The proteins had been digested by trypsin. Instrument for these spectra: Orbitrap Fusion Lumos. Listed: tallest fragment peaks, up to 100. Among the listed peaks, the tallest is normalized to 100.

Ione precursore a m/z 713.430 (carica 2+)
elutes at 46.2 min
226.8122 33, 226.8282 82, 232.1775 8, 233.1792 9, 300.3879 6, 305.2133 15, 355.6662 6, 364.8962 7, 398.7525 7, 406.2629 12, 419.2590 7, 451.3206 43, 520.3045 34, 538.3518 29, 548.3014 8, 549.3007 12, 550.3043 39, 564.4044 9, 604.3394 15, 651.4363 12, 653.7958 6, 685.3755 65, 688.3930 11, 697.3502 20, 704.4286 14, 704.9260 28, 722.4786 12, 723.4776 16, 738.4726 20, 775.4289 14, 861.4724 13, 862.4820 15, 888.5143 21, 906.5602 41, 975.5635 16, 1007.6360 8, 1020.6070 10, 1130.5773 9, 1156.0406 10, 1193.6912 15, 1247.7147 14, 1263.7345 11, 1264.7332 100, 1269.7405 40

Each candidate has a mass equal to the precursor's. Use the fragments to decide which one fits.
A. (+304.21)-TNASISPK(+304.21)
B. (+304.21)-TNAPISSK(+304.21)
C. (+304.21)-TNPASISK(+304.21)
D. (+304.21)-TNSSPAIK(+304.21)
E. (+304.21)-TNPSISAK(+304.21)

C, sequence (+304.21)-TNPASISK(+304.21). Count the b and y ions that match: 5 for A, 9 for B, 11 for C, 6 for D and 6 for E.

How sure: very strong, 99%
Fragment ions:
451.3206,y1
906.5602,y6
520.3045,b2
538.3518,y2
704.9260,p-17^2+
888.5143,b6
738.4726,y4
305.2133,cleaved tag
775.4289,b5
704.4286,p-18^2+
406.2629,b1
651.4363,y3
688.3930,b4
1020.6070,y7